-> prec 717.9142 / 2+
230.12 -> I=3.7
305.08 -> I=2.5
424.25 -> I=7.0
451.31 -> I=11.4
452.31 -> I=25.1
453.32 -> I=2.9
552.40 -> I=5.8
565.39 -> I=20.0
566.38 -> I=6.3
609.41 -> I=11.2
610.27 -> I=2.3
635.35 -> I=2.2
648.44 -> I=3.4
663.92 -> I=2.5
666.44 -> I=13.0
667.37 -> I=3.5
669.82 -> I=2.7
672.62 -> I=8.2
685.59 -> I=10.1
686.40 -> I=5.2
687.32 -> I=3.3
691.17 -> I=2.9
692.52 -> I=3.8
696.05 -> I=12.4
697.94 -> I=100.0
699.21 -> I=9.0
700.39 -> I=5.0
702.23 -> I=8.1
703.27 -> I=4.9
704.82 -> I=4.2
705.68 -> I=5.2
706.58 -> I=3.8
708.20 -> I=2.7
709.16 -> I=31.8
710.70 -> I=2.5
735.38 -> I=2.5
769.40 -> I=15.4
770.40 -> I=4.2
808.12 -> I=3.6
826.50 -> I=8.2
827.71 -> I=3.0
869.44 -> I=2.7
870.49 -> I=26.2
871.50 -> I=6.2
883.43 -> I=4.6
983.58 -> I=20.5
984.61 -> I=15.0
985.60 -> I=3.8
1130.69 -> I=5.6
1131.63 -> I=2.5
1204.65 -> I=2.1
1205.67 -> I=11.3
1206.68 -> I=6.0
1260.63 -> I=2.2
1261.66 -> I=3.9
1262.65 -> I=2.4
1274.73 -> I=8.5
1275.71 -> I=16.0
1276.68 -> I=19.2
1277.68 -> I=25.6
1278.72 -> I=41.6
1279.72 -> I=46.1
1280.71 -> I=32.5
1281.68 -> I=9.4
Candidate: [TMTpro]-FLTC[Carbamidomethyl]GTK[TMTpro]
Assignment confidence: 99%
Other contenders: nothing close
Molecular formula: C52[13C]14H109N11[15N]4O17S | Calculated monoisotopic mass: 1433.8198 Da | Precursor mass error: -4.1 ppm | Share of listed intensity explained: 33% | Bond coverage: 6 of 6 | Organism: Homo sapiens | Observed mass: 1433.814 Da | Order taken from the database: none
Assigned peaks: a1 at 424.25, y1 at 451.31, b1 at 452.31, b1 13C at 453.32, y2 at 552.40, b2 at 565.39, b2 13C at 566.38, y3 at 609.41, y3 13C at 610.27, b3-H2O at 648.44, b3 at 666.44, b3 13C at 667.37, p-H2O++ at 709.16, y4 at 769.40, y4 13C at 770.40, b4 at 826.50, y5 at 870.49, y5 13C at 871.50, b5 at 883.43, y6 at 983.58

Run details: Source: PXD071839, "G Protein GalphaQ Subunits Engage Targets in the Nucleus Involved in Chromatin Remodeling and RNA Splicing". Taxon: Homo sapiens. The sample: strain: HEK293A; material: cells; extract: streptavidin pulldown of biotinylated proteins; multiplexed conditions: Galphaq(Q209L)-TurboID, Galphaq(wild type)-TurboID, TurboID-CaaX control. The peptides result from digestion with trypsin. Which instrument and fragmentation? Orbitrap Fusion and CID. The fragment scans are low resolution (about ±0.5 m/z).